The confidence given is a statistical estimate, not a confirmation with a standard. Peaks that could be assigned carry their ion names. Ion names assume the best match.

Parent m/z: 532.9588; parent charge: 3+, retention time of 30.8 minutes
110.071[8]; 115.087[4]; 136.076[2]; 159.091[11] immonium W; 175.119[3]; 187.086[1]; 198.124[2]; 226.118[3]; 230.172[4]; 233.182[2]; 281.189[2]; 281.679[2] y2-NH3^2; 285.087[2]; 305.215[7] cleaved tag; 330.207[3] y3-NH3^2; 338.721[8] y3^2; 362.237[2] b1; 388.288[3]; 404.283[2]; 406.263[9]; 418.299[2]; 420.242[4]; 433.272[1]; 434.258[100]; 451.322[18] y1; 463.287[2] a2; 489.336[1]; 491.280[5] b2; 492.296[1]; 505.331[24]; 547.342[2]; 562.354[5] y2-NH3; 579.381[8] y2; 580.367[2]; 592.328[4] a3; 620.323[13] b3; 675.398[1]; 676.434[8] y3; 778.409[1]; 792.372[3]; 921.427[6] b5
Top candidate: [TMTpro]-GEEWDPQK[TMTpro], 0.90
Modifications: a TMTpro tag on the N-terminus and a TMTpro tag on K8
Formula: C59[13C]14H111N13[15N]4O22
Share of listed intensity explained: 35%
Bonds covered: 6 of 7
Protein: Sperm-associated antigen 7 (SPAG7, O75391)
Neutral mass: 1595.855 Da
Residues the ladder does not order: W4-D5

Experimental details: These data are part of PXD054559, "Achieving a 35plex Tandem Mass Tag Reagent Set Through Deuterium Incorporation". Sample: Homo sapiens. Conditions of this sample: material: cells. Digestion was done with trypsin. Fragmentation | HCD.